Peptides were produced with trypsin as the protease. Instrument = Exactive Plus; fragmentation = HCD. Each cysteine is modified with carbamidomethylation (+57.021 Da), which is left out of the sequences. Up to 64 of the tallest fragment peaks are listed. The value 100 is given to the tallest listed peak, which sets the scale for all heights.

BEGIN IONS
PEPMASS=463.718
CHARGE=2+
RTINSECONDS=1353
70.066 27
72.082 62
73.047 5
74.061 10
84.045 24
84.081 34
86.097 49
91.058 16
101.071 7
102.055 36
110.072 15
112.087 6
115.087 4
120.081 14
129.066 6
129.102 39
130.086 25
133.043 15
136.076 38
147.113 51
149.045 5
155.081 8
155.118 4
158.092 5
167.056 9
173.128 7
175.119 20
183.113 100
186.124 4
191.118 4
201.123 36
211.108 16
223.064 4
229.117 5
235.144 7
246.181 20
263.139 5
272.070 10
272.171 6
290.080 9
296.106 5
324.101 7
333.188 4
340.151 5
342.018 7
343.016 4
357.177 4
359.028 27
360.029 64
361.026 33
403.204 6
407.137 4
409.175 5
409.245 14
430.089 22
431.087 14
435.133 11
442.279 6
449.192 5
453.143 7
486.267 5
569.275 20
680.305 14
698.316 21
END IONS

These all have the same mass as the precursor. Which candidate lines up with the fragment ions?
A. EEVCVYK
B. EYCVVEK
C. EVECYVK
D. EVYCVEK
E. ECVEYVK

Answer: C (EVECYVK). b and y ions with a match: 3 for A, 2 for B, 6 for C, 3 for D and 4 for E.

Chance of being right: 0.99
Explained peaks: 72.082 imm V, 147.113 y1+, 129.102 y1-H2O+, 136.076 imm Y, 102.055 a1+, 201.123 a2+, 84.081 imm K-NH3, 130.086 y1-NH3+, 84.045 imm E-H2O, 698.316 y5+, 569.275 y4+, 246.181 y2+, 211.108 b2-H2O+, 133.043 imm C(cam), 409.245 y3+, 680.305 y5-H2O+, 435.133 internal ECY-H2O, 453.143 internal ECY, 340.151 b3-H2O+, 229.117 b2+